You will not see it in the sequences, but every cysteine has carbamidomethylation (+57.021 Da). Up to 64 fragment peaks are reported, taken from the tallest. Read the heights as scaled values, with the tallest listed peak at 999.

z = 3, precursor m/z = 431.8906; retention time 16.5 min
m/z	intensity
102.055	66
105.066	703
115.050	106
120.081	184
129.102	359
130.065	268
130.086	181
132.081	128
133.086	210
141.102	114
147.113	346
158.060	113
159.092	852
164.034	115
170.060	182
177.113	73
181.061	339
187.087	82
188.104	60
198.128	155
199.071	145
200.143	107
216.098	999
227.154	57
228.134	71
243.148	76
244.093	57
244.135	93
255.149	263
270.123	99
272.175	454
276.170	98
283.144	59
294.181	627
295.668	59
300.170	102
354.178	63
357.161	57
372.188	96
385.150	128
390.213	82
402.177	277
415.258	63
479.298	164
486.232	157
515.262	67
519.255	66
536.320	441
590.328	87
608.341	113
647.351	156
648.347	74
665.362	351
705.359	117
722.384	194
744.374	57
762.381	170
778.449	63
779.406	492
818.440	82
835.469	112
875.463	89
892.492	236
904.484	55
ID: SQWLNEK[GG]FK (firm)
Molecular formula: C59H88N16O17
Monoisotopic mass: 1292.6513 Da
Error: -1.1 ppm
Bond coverage: 7 of 8
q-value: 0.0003
Ions assigned:
102.055	66	Imm-E
105.066	703	none
115.050	106	none
120.081	184	Imm-F
129.102	359	y1-H2O
130.065	268	none
130.086	181	y1-NH3
132.081	128	none
133.086	210	none
141.102	114	none
147.113	346	y1
158.060	113	none
159.092	852	Imm-W
164.034	115	none
170.060	182	none
177.113	73	none
181.061	339	none
187.087	82	none
188.104	60	a2
198.128	155	none
199.071	145	b2-NH3
200.143	107	none
216.098	999	b2
227.154	57	none
228.134	71	LN internal
243.148	76	none
244.093	57	NE internal
244.135	93	none
255.149	263	none
270.123	99	none
272.175	454	WL-CO internal
276.170	98	y2-H2O
283.144	59	none
294.181	627	y2
295.668	59	none
300.170	102	WL internal
354.178	63	EK[GG]-H2O internal
357.161	57	none
372.188	96	EK[GG] internal
385.150	128	b3-NH3
390.213	82	K[GG]F internal
402.177	277	b3
415.258	63	none
479.298	164	none
486.232	157	NEK[GG] internal
515.262	67	b4
519.255	66	EK[GG]F internal
536.320	441	y3
590.328	87	none
608.341	113	none
647.351	156	y4-H2O
648.347	74	none
665.362	351	y4
705.359	117	none
722.384	194	none
744.374	57	none
762.381	170	y5-NH3
778.449	63	none
779.406	492	y5
818.440	82	none
835.469	112	none
875.463	89	y6-NH3
892.492	236	y6
904.484	55	none

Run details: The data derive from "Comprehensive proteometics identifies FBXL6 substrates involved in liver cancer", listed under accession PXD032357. Taxon: Mus musculus. Tissue ground in liquid nitrogen, lysed in 8 M urea with protease inhibitors and sonicated; proteins digested and ubiquitinated peptides enriched for label-free quantitative ubiquitomics on an Orbitrap Fusion. Experimental condition: material: liver tissue; health: hepatocellular carcinoma. Protease used: trypsin. Instrument: Orbitrap Fusion, HCD.